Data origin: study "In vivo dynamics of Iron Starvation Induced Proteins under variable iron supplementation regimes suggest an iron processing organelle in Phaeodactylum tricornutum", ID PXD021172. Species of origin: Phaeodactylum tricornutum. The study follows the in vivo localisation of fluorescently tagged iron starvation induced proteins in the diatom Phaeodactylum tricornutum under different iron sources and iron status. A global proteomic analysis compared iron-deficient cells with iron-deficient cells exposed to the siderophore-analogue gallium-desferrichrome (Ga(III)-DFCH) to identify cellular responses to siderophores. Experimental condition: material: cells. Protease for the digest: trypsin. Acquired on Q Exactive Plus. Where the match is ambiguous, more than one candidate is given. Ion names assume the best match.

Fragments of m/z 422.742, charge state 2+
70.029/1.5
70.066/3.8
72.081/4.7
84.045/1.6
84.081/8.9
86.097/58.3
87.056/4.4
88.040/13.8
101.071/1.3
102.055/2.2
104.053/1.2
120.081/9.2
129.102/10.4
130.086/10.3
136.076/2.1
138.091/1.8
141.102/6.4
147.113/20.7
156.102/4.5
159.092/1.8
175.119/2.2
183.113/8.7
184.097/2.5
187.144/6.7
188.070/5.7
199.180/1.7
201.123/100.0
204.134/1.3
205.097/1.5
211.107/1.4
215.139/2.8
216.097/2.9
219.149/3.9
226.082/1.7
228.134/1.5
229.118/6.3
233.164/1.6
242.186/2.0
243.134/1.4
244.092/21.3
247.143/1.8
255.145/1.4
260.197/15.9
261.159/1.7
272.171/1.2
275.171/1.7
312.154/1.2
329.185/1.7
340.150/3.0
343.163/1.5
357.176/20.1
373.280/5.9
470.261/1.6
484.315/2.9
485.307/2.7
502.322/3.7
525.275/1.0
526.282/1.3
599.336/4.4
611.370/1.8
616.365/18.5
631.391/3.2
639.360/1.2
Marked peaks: 147.113 y1 +K, 260.197 y2 +L, 373.280 y3 +L, 502.322 y4 +E, 616.365 y5 +N, 229.118 b2 +DL, 343.163 b3 +N, 129.102 y1-18, 130.086 y1-17, 242.186 y2-18, 484.315 y4-18, 599.336 y5-17, 211.107 b2-18, 88.040 a1, 201.123 a2, 215.139 int(EL-28), 216.097 int(NE-28), 226.082 int(NE-18), 228.134 int(LN), 243.134 int(EL), 244.092 int(NE), 357.176 int(LNE), 470.261 int(LNEL), 84.045 imm. E-18, 84.081 imm. K-17, 86.097 imm. L/I, 87.056 imm. N, 102.055 imm. E
Match: DLNELLK (0.99)
Chemical formula: C37H65N9O13
Matched intensity: 78%
Bonds covered: 5 of 6
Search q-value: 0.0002
Protein: Uncharacterized protein (PTTT1_LOCUS32222, A0A8J9SAM8)
Organism: Phaeodactylum tricornutum
Observed mass: 843.469 Da
Order not shown by the fragments: D1-L2